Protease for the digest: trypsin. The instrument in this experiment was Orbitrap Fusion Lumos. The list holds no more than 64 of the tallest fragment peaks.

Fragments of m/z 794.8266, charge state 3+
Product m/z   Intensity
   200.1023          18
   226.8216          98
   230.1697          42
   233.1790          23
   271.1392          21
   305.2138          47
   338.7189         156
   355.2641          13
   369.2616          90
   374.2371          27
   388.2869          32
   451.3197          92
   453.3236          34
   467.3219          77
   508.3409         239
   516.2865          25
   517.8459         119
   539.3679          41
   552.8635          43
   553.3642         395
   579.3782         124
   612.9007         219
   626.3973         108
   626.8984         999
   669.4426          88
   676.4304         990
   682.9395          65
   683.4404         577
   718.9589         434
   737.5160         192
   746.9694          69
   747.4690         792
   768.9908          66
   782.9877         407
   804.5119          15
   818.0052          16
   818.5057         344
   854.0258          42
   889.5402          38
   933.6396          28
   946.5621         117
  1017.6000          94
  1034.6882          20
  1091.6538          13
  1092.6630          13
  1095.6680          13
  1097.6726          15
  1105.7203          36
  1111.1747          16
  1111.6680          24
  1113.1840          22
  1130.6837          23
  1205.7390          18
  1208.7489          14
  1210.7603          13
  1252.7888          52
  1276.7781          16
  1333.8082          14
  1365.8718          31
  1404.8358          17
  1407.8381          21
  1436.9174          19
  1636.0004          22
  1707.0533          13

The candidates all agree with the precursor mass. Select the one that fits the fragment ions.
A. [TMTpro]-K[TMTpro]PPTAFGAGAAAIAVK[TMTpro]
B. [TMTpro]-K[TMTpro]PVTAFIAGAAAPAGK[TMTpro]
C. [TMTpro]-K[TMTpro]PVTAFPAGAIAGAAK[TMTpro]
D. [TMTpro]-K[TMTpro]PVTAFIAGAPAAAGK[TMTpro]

(B)
Matched ions (b and y): 3 for A, 30 for B, 12 for C and 24 for D.

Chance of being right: 99%
What each peak is:
ion	m/z
y1	451.3197
y2	508.3409
y3	579.3782
y4	676.4304
y4^2	338.7189
y5	747.4690
y5^2	374.2371
y6	818.5057
y7	889.5402
y8	946.5621
y9	1017.6000
y10	1130.6837
b1	737.5160
b1^2	369.2616
b3	933.6396
b3^2	467.3219
b4	1034.6882
b4^2	517.8459
b5	1105.7203
b5^2	553.3642
b6	1252.7888
b6^2	626.8984
b7	1365.8718
b7^2	683.4404
b8	1436.9174
b8^2	718.9589
b10^2	782.9877
b11	1636.0004
b12	1707.0533
b12^2	854.0258
int. AGA	200.1023
int. AGAA	271.1392
tag ion	305.2138